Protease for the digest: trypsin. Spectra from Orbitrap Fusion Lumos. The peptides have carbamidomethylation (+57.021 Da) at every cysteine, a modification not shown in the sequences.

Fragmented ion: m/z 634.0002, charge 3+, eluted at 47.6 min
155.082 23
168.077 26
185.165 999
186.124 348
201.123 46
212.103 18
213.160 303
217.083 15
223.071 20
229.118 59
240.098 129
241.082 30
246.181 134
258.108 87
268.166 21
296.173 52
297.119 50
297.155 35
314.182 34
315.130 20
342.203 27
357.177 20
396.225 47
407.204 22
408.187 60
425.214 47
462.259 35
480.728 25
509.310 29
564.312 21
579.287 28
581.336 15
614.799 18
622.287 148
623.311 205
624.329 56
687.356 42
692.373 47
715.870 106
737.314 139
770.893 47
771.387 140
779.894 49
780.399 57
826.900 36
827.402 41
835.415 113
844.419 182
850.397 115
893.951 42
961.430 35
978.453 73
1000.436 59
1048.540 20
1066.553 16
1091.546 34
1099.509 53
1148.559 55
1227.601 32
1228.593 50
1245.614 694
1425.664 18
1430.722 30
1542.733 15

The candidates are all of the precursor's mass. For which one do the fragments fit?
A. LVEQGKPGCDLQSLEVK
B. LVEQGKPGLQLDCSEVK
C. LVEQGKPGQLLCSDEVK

B

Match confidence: very strong, 99%
Fragment ions: 185.17 a2, 1245.61 y11, 186.12 GK internal, 213.16 b2, 623.31 y11++, 844.42 y15++, 622.29 y5, 771.39 y14-NH3++, 737.31 y6, 246.18 y2, 240.10 EQ-H2O internal, 850.40 y7, 835.42 y15-H2O++, 715.87 y13++, 258.11 EQ internal, 978.45 y8, 229.12 VE internal, 780.40 y14++ iso1, 1148.56 y10, 1228.59 y11-NH3, 297.12 EQG-H2O internal, 779.89 y14++, 396.23 b8-H2O++, 770.89 y14-H2O++, 201.12 VE-CO internal, 687.36 y12++, 893.95 y16++, 961.43 y8-NH3, 462.26 y4, 314.18 QGK internal, 1091.55 y9, 1227.60 y11-H2O, 1430.72 y13, 509.31 PGLQL internal, 342.20 b3, 480.73 y8-H2O++, 155.08 PG internal, 268.17 PGL internal, 357.18 VEQ internal, 315.13 EQG internal, 614.80 y11-NH3++, 217.08 SE internal